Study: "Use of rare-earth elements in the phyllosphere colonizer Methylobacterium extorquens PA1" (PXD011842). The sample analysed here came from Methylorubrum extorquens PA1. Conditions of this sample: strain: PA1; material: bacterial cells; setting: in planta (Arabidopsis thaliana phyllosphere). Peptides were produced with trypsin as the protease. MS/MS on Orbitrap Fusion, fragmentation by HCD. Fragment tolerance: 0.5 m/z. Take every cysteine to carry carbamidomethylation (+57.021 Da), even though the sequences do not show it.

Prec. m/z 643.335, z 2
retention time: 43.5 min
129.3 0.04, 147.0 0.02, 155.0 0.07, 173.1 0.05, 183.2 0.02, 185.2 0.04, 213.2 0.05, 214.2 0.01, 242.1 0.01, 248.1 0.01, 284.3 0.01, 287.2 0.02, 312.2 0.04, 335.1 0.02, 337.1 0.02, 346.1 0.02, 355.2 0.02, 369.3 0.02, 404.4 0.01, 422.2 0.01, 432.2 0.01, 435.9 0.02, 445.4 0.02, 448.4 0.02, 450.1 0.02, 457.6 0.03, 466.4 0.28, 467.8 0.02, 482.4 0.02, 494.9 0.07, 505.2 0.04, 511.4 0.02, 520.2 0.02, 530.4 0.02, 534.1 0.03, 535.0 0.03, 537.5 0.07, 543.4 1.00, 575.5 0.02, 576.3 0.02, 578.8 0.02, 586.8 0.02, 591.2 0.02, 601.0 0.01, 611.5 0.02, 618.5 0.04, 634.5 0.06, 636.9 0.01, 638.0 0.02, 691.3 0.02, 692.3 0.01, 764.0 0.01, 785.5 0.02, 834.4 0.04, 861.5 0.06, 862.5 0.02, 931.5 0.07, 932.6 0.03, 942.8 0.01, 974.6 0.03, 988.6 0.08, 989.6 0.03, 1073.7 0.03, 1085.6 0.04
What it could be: {"EAPGPSEIGLSTK": "99%"}
Modifications: none
Molecular formula: C55H92N14O21
Theoretical neutral mass: 1284.6561 Da
Protein match: Uncharacterized protein (Mchl_3123, B7KS76)
Species: Methylorubrum extorquens
Neutral mass: 1284.655 Da
Fragment assignments:
  129.3 y1-H2O
  147.0 y1
  173.1 a2
  183.2 b2-H2O
  335.1 y3
  448.4 y4
  466.4 y9++
  494.9 y10++
  505.2 y5
  543.4 y11++
  578.8 y12++
  618.5 y6
  634.5 precursor-H2O++
  834.4 y8
  931.5 y9
  932.6 y9 isotope
  988.6 y10
  989.6 y10 isotope
  1085.6 y11